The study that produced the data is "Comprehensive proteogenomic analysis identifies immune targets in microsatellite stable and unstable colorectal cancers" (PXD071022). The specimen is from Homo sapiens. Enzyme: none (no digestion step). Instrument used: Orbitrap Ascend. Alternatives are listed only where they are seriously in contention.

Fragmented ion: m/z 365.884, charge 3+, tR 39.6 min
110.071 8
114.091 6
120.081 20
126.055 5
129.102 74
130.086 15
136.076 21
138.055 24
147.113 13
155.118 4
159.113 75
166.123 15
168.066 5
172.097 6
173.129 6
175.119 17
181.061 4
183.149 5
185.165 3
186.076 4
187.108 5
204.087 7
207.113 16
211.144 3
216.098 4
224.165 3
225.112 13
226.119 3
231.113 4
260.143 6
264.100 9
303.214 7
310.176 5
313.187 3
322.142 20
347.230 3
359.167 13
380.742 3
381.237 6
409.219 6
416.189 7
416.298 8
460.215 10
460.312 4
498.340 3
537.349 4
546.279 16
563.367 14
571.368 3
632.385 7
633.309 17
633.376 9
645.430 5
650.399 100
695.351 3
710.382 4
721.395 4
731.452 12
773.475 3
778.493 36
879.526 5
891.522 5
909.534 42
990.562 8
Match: SVMKSFIKR (99%)
Modified residues: none
Elemental formula: C49H86N14O12S
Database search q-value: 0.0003
Protein match: Inner centromere protein (INCENP, Q9NQS7)
Position in protein: 514-522
Species: Homo sapiens
Residues the ladder does not order: S1-V2
Fragment assignments: immonium F 120.081; a2+ 159.113; y1+ 175.119; b2+ 187.108; internal-MK 260.143; y2+ 303.214; y6-H2O++ 380.742; y6-NH3++ 381.237; y3+ 416.298; y4+ 563.367; y5-H2O+ 632.385; y5-NH3+ 633.376; y5+ 650.399; y6+ 778.493; y7-H2O+ 891.522; y7+ 909.534